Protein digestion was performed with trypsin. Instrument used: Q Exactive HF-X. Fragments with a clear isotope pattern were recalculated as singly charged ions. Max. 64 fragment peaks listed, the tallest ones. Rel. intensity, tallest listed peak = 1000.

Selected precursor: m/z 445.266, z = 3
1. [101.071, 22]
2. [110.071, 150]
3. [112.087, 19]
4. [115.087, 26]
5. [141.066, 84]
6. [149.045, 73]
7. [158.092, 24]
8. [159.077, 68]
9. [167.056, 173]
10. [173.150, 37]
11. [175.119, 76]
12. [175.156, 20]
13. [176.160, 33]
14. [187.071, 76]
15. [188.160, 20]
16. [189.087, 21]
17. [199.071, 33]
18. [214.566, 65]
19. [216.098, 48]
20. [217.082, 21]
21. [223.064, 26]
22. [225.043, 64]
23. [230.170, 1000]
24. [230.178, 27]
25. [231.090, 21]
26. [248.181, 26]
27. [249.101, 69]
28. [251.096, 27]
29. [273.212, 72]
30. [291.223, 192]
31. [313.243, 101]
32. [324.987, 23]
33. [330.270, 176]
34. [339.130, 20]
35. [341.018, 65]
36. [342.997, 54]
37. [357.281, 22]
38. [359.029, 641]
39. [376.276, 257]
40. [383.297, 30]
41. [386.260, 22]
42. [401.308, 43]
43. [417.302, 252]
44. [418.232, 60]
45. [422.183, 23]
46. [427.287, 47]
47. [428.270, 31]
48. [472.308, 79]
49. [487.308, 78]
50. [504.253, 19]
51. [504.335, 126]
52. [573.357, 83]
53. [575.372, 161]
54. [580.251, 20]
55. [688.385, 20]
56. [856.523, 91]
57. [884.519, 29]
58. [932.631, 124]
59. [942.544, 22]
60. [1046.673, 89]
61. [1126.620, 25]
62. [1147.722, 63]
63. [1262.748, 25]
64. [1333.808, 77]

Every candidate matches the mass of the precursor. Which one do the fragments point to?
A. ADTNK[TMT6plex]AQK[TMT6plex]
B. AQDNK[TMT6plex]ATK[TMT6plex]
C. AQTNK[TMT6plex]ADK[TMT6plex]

A (ADTNK[TMT6plex]AQK[TMT6plex]).

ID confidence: very strong, 99%
Identified fragments:
101.071: imm(Q)
159.077: a2
187.071: b2
230.170: intact tag
376.276: y1
487.308: y2-NH3
504.335: y2
575.372: y3
932.631: y4
1046.673: y5
1147.722: y6
1262.748: y7